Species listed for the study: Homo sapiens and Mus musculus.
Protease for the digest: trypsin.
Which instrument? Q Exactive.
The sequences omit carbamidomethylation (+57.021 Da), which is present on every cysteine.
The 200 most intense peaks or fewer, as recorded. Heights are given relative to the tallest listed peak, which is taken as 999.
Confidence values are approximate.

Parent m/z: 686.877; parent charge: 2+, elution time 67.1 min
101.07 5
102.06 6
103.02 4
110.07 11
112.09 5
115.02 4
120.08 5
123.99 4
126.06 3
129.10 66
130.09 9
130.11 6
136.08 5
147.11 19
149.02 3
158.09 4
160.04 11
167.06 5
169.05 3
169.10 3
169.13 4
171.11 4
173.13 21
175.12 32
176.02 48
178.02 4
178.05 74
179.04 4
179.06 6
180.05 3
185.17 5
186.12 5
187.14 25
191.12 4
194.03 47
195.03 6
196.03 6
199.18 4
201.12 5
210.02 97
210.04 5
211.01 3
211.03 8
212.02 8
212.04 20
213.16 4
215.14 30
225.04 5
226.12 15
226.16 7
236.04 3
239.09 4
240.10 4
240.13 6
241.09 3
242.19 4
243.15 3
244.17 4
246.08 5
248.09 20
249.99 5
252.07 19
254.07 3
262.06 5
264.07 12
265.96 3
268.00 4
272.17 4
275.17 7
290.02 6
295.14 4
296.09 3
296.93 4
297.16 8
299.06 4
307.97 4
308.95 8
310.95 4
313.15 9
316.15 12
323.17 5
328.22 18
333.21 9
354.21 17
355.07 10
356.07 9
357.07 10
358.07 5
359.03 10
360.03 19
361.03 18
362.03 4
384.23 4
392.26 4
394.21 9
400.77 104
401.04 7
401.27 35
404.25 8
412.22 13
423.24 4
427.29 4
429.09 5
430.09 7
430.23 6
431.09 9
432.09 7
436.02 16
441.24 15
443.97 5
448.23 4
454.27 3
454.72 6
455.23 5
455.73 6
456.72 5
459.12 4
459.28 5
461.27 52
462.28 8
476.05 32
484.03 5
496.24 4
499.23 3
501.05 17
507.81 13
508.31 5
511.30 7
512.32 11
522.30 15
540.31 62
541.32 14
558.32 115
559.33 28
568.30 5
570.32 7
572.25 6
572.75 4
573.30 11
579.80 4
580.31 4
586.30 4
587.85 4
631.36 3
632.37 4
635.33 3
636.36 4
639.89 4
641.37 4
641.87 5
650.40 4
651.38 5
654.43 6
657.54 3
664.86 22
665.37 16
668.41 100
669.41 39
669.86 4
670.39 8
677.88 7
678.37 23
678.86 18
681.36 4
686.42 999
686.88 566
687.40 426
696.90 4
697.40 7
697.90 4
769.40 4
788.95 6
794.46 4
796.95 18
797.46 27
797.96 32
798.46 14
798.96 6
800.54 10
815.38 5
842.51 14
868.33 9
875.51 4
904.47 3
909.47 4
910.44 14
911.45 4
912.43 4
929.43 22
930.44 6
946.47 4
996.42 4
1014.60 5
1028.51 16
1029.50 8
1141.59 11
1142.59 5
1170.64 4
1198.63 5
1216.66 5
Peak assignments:
- y1, 175.12
- y3, 448.23
- y7, 946.47
- y10²⁺, 636.36
- b2, 215.14
- b3, 328.22
- b4, 427.29
- b10, 1198.63
- y1-NH3, 158.09
- y6-NH3, 815.38
- y7-NH3, 929.43
- y8-NH3, 1028.51
- y9-NH3, 1141.59
- b8-H2O²⁺, 454.27
- b9-NH3²⁺, 511.30
- a2, 187.14
- a10, 1170.64
- prec-H2O²⁺, 677.88
- prec-NH3²⁺, 678.37
- prec²⁺, 686.88
- imm. R-NH3, 112.09
- y7-NH3 isotope, 930.44
- y8-NH3 isotope, 1029.50
- y9-NH3 isotope, 1142.59
Sequence: TLLVNNNRICR - 0.90
Explained intensity: 19%
Backbone bonds with an ion: 6 of 10
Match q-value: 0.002
Precursor neutral mass: 1371.739 Da
Order taken from the database: N5-R8, I9-C10